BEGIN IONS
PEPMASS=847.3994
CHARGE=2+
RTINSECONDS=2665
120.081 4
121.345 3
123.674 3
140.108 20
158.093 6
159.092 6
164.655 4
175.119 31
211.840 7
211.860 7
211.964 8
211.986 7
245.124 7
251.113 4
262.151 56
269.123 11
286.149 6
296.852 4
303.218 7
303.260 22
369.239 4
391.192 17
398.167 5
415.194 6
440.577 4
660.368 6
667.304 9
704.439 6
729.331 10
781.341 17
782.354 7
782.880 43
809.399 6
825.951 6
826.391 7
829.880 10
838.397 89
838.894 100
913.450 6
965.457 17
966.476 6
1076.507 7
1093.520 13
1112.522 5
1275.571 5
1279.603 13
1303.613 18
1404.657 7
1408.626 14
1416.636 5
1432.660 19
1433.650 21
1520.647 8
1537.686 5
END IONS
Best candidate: EREWQK[Propionyl]NFEESR
Match confidence: probable
Modified residues: propionylation on K6
Formula: C73H108N22O25
Theoretical neutral mass: 1692.7856 Da
Precursor mass error: -0.8 ppm
Explained intensity: 72%
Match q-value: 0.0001
Species: Homo sapiens
Precursor neutral mass: 1692.784 Da
Residues the ladder does not order: F8-E9
Peak annotations: imm F at 120.081; y1-NH3 at 158.093; imm W at 159.092; y1 at 175.119; y2-NH3 at 245.124; y2 at 262.151; b2-NH3 at 269.123; b2 at 286.149; y3 at 391.192; b3-NH3 at 398.167; b3 at 415.194; y5 at 667.304; b5 at 729.331; y6 at 781.341; y11^2 at 782.880; precursor-H2O^2 at 838.397; precursor-NH3^2 at 838.894; b6 at 913.450; y7 at 965.457; y8-NH3 at 1076.507; y8 at 1093.520; y9 at 1279.603; b9 at 1303.613; a10 at 1404.657; y10 at 1408.626; b10 at 1432.660

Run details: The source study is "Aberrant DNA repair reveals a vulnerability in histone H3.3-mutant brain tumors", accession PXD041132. The biological material was derived from Homo sapiens. Sample details: strain: U2OS; material: cells (histone gel bands from total extract). The proteins underwent trypsin digestion. The instrument was Q Exactive HF, and the fragmentation method was HCD.